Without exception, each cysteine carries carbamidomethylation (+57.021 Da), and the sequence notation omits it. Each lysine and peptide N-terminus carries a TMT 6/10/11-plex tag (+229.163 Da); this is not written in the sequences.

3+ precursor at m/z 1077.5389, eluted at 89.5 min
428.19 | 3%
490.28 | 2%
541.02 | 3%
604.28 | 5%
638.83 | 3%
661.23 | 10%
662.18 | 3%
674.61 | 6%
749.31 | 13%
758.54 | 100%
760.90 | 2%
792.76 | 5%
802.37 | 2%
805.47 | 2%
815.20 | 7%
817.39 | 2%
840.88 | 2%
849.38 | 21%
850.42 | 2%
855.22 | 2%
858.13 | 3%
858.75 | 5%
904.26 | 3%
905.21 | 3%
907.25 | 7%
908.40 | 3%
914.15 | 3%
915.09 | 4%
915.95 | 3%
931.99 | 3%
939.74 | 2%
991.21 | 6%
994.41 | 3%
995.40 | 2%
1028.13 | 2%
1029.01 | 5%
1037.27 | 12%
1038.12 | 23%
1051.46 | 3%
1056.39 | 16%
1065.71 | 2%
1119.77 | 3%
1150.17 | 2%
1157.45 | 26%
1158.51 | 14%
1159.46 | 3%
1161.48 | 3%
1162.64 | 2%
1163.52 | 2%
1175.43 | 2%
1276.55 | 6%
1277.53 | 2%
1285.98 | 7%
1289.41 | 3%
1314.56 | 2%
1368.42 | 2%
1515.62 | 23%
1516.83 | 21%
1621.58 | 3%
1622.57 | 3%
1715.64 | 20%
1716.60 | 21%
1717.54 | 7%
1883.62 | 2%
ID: EQESGFSYPNFSIPAAN[+0.9840]GLSSGVGGGGGK (confidence 95%)
Modified residues: deamidation on N17
Molecular formula: C136[13C]8H218N34[15N]2O48
Calculated monoisotopic mass: 3229.5933 Da
Precursor mass error: +0.5 ppm
Intensity explained: 60%
Cleavages seen: 14 of 28
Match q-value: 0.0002
From protein: Nuclear pore complex protein Nup153 (Nup153, E9Q3G8)
Protein positions: 419-447
Species: Mus musculus
Neutral mass: 3229.595 Da
Annotation: 490.28 y(3)+, 604.28 y(5)+, 661.23 y(6)+, 817.39 y(8)+, 904.26 y(9)+, 991.21 y(10)+, 1161.48 y(12)+, 1276.55 y(13)+, 638.83 y(13)++, 758.54 y(16)++, 931.99 y(19)++, 1037.27 y(21)++, 907.25 b(6)+, 994.41 b(7)+, 1157.45 b(8)+, 1368.42 b(10)+, 1883.62 b(15)+, 749.31 y(16)-H2O++ or b(11)-H2O++, 849.38 y(18)-H2O++ or b(13)-H2O++, 1515.62 y(16)+ or b(11)+, 1715.64 b(13)+ or y(18)+, 662.18 y(6)+ isotope, 908.40 b(6)+ isotope, 995.40 b(7)+ isotope, 1158.51 b(8)+ isotope, 1277.53 y(13)+ isotope

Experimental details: The sample comes from Mus musculus. Digest: trypsin. Peptide fragmentation: CID. Low-resolution MS/MS; allow 0.5 m/z on fragment masses.